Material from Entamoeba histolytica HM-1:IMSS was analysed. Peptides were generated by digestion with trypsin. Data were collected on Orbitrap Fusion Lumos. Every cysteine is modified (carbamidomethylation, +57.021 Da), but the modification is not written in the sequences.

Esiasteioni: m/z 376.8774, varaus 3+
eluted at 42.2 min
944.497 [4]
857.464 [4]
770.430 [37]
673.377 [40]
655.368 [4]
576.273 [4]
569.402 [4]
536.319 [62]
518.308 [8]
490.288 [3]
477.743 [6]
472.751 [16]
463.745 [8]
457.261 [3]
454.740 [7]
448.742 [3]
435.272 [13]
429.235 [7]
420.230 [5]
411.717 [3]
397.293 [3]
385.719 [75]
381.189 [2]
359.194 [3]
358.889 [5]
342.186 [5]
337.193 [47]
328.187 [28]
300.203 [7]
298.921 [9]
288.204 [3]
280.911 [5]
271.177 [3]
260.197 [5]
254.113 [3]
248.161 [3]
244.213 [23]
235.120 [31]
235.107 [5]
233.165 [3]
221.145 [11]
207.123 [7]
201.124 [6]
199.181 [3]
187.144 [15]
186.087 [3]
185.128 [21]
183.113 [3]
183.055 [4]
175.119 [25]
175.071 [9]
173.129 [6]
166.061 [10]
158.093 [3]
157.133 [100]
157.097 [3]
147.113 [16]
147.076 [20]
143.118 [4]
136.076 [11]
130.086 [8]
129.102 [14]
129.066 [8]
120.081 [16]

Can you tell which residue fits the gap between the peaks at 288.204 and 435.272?
The separation is 147.068, consistent with phenylalanine (F) at residue mass 147.068.

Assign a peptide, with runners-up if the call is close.
* ALSSPHTFIR, near certain, 99%

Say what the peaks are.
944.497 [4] y8
857.464 [4] y7
770.430 [37] y6
673.377 [40] y5
655.368 [4] y5-H2O
576.273 [4] unassigned
569.402 [4] unassigned
536.319 [62] y4
518.308 [8] y4-H2O
490.288 [3] unassigned
477.743 [6] unassigned
472.751 [16] y8(2+)
463.745 [8] y8-H2O(2+)
457.261 [3] unassigned
454.740 [7] unassigned
448.742 [3] unassigned
435.272 [13] y3
429.235 [7] y7(2+)
420.230 [5] y7-H2O(2+)
411.717 [3] unassigned
397.293 [3] unassigned
385.719 [75] y6(2+)
381.189 [2] unassigned
359.194 [3] b4
358.889 [5] unassigned
342.186 [5] unassigned
337.193 [47] y5(2+)
328.187 [28] y5-H2O(2+)
300.203 [7] unassigned
298.921 [9] unassigned
288.204 [3] y2
280.911 [5] unassigned
271.177 [3] y2-NH3
260.197 [5] unassigned
254.113 [3] unassigned
248.161 [3] unassigned
244.213 [23] unassigned
235.120 [31] int. PH
235.107 [5] unassigned
233.165 [3] unassigned
221.145 [11] unassigned
207.123 [7] int. PH-CO
201.124 [6] int. LS
199.181 [3] unassigned
187.144 [15] unassigned
186.087 [3] unassigned
185.128 [21] b2
183.113 [3] int. LS-H2O
183.055 [4] unassigned
175.119 [25] y1
175.071 [9] int. SS
173.129 [6] int. LS-CO
166.061 [10] unassigned
158.093 [3] y1-NH3
157.133 [100] a2
157.097 [3] unassigned
147.113 [16] unassigned
147.076 [20] int. SS-CO
143.118 [4] unassigned
136.076 [11] unassigned
130.086 [8] unassigned
129.102 [14] unassigned
129.066 [8] unassigned
120.081 [16] immonium F

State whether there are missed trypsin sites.
Missed sites: 0.

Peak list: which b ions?
b2 and b4.

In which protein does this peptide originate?
Adapter-related protein complex 3 (AP-3) subunit, putative (EHI_083430, B1N424), residues 119 to 128.